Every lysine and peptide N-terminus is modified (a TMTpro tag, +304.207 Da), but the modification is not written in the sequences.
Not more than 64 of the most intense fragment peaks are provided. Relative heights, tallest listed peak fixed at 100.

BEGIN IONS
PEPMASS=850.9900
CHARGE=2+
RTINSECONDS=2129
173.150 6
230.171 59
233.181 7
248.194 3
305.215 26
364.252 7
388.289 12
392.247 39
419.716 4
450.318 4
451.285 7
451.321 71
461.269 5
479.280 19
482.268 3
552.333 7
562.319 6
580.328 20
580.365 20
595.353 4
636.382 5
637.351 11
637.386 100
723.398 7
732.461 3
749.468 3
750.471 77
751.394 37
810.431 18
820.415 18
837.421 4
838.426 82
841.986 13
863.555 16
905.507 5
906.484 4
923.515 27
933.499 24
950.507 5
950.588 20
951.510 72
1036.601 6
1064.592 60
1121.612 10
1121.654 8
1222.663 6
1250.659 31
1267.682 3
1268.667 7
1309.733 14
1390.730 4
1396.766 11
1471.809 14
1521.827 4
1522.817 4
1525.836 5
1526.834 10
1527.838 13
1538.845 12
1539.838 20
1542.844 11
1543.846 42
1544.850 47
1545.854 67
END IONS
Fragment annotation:
  637.386 y3
  838.426 b6
  750.471 y4
  951.510 b7
  451.321 y1
  1064.592 b8
  392.247 b1
  751.394 b5
  1250.659 b10
  923.515 a7
  305.215 cleaved tag
  933.499 b7-H2O
  580.328 b3
  950.588 y6
  580.365 y2
  479.280 b2
  820.415 b6-H2O
  810.431 a6
  863.555 y5
  1309.733 y10
  841.986 precursor-H2O++
  637.351 b4
  1121.612 b9
  1121.654 y8
  364.252 a1
  552.333 a3
  723.398 a5
  451.285 a2
  1036.601 a8
  1222.663 a10
  562.319 b3-H2O
  461.269 b2-H2O
  732.461 y4-H2O
Peptide candidates:
#1 SSTGNSILGEK - 99%
Calculated mass: 1699.9602 Da
Intensity explained: 69%
Bonds covered: 10 of 10
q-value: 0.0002
Protein match: GTPase IMAP family member 4 (Gimap4, Q99JY3)
Organism: Mus musculus
Measured neutral mass: 1699.965 Da

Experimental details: The sample was prepared from Mus musculus. Proteins were digested with trypsin. Tandem mass spectra were obtained on Q Exactive HF by means of HCD fragmentation.